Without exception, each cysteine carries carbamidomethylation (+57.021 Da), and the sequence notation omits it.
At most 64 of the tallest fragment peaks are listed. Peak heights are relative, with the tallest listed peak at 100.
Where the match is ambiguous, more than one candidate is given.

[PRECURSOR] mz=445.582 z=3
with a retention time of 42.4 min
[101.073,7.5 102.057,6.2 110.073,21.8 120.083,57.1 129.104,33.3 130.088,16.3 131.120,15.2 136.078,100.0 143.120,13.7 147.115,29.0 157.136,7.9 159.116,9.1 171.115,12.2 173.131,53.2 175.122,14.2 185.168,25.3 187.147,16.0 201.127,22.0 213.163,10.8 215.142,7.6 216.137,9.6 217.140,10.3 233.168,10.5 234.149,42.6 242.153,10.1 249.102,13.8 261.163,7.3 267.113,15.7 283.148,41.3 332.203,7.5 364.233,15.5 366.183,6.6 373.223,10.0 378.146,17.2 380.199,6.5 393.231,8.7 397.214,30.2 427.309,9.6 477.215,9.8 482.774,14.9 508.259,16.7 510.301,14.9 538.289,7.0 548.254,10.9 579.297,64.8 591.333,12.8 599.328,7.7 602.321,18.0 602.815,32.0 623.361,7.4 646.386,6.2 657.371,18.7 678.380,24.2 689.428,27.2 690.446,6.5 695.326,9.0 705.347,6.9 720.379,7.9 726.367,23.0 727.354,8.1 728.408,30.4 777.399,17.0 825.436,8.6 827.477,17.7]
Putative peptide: LQEHVAFLYSK - 0.99
Mods: none | Elemental formula: C63H95N15O17 | Calculated monoisotopic mass: 1333.7030 Da | Explained intensity: 53% | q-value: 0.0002 | Residues the ladder does not order: L1-Q2
Assigned peaks: y1 = 147.12, y2 = 234.15, y3 = 397.21, y4 = 510.30, y5 = 657.37, y6 = 728.41, y7 = 827.48, y8^2 = 482.77, b2 = 242.15, b4 = 508.26, b7 = 825.44, y1-18 = 129.10, y1-17 = 130.09, y2-18 = 216.14, y9-18^2 = 538.29, y10-18^2 = 602.32, y10-17^2 = 602.82, VA-28 internal = 143.12, VA internal = 171.12, FL-28 internal = 233.17, EH-18 internal = 249.10, FL internal = 261.16, EH internal = 267.11, AFL internal = 332.20, EHV internal = 366.18, immonium Q = 101.07, immonium E = 102.06, immonium H = 110.07, immonium F = 120.08, immonium Y = 136.08

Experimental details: Experimental condition: material: bacterial cells; medium: meat simulation medium; time: exponential growth phase. Peptides were generated by digestion with trypsin. MS instrument: Q Exactive HF-X | fragmentation: HCD.